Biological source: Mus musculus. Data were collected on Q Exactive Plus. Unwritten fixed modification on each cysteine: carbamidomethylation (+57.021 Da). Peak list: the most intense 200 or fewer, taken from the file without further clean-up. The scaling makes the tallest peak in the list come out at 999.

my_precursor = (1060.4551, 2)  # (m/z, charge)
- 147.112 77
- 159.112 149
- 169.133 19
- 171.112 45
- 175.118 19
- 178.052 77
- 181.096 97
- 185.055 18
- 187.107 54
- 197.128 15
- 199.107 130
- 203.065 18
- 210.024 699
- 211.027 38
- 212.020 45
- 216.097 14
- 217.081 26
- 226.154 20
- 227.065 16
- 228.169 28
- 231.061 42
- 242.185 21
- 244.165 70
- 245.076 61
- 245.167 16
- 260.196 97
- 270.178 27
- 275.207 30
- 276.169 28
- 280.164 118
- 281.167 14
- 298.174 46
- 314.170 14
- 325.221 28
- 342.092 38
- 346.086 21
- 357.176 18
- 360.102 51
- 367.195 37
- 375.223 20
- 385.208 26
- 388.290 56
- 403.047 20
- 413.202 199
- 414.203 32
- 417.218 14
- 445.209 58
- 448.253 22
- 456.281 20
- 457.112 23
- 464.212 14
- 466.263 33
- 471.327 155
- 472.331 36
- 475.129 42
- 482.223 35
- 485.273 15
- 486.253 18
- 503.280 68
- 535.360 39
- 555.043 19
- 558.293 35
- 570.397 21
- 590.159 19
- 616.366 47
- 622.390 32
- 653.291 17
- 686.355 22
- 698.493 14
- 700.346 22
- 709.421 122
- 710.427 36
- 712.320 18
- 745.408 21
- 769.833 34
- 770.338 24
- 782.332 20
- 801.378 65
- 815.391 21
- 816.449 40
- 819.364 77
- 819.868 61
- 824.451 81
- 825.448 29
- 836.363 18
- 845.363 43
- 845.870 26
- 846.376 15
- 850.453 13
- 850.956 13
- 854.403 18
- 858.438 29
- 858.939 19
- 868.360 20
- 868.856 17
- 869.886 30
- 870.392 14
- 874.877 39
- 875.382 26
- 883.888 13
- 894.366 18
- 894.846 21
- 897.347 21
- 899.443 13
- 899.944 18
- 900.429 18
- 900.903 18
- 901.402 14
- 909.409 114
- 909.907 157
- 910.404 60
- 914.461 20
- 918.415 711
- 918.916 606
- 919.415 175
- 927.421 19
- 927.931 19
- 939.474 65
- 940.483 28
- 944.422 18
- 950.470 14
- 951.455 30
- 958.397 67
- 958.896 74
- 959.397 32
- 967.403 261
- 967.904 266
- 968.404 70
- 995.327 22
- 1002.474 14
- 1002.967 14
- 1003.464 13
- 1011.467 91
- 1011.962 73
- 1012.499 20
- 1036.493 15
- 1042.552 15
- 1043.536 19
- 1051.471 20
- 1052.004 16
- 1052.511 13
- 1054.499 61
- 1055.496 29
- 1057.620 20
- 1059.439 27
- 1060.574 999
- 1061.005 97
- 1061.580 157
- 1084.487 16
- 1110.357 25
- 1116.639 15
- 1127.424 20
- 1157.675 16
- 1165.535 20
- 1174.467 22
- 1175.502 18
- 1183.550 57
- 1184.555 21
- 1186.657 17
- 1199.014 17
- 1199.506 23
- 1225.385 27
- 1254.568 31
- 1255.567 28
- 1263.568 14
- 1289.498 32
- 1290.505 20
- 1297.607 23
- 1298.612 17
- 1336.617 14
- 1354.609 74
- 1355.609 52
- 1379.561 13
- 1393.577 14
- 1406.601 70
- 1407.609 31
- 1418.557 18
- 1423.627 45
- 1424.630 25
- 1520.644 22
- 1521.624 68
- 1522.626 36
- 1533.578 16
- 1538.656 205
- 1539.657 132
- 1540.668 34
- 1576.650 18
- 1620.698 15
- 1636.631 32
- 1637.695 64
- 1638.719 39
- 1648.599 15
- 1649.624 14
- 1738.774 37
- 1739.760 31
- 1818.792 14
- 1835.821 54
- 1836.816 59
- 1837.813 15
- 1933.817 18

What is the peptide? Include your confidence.
1. SVPTVDS[+79.9663]GNEDDDSSFKIK: 99%

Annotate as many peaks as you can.
y17-H3PO4 2+ = 918.42 | y17-H3PO4 2+ iso1 = 918.92 | y17 2+ iso1 = 967.90 | y17 2+ = 967.40 | y14-H3PO4 = 1538.66 | int(PTVD) = 413.20 | y17-H3PO4 2+ iso2 = 919.42 | a2 = 159.11 | y14-H3PO4 iso1 = 1539.66 | int(PT) = 199.11 | y6 = 709.42 | int(VPT-H2O) = 280.16 | y2 = 260.20 | int(PT-H2O) = 181.10 | prec-H3PO4 2+ = 1011.47 | y7 = 824.45 | y1 = 147.11 | y15-H3PO4 2+ = 819.36 | y12 = 1354.61 | y17-H2O 2+ iso1 = 958.90 | prec-H3PO4 2+ iso1 = 1011.96 | y17 2+ iso2 = 968.40 | y17-H2O 2+ = 958.40 | y8 = 939.47 | y15-H3PO4 2+ iso1 = 819.87 | y9 = 1054.50 | int(ED) = 245.08 | y17-H3PO4 iso1 = 1836.82 | y10 = 1183.55 | y3 = 388.29 | b2 = 187.11 | y17-H3PO4 = 1835.82 | y12 iso1 = 1355.61 | int(EDD) = 360.10 | int(VPT) = 298.17 | int(PT-CO) = 171.11 | y13-H3PO4 = 1423.63 | int(EDDD) = 475.13 | int(DD) = 231.06 | y4 = 535.36 | int(EDD-H2O) = 342.09 | b4-H2O = 367.20 | y16-H3PO4 = 1738.77 | y6 iso1 = 710.43 | y14-H3PO4 iso2 = 1540.67 | y14-H3PO4 2+ = 769.83 | b5-H2O = 466.26 | y17-H2O 2+ iso2 = 959.40 | int(PTVD) iso1 = 414.20 | y14 = 1636.63 | y5 = 622.39 | y16-H3PO4 iso1 = 1739.76 | y16-H3PO4 2+ = 869.89 | y7 iso1 = 825.45 | y9 iso1 = 1055.50 | int(FK) = 276.17 | y8 iso1 = 940.48 | int(ED-CO) = 217.08 | b4 = 385.21 | y13-H3PO4 iso1 = 1424.63 | y14-H3PO4 2+ iso1 = 770.34 | int(DDD) = 346.09 | y2-H2O = 242.19 | y10 iso1 = 1184.56 | y15 2+ = 868.36 | y10-H2O = 1165.54 | int(VP-CO) = 169.13 | int(DS-H2O) = 185.06 | y17 = 1933.82 | int(DS) = 203.07 | y13-H3PO4 2+ = 712.32 | y15 2+ iso1 = 868.86 | int(ED-H2O) = 227.07 | int(VP) = 197.13 | y9-H2O = 1036.49 | y17-H3PO4 iso2 = 1837.81 | y16-H3PO4 2+ iso1 = 870.39 | int(VPT-H2O) iso1 = 281.17

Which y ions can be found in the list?
y1, y2, y3, y4, y5, y6, y7, y8, y9, y10, y12, y14, y15 and y17.

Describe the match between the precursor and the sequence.
The theoretical value, m/z 1060.4570, yields a relative error of -1.8 ppm.

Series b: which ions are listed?
b2 and b4.

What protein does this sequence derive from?
Eukaryotic translation initiation factor 5B (Eif5b, Q05D44), residues 209 to 227.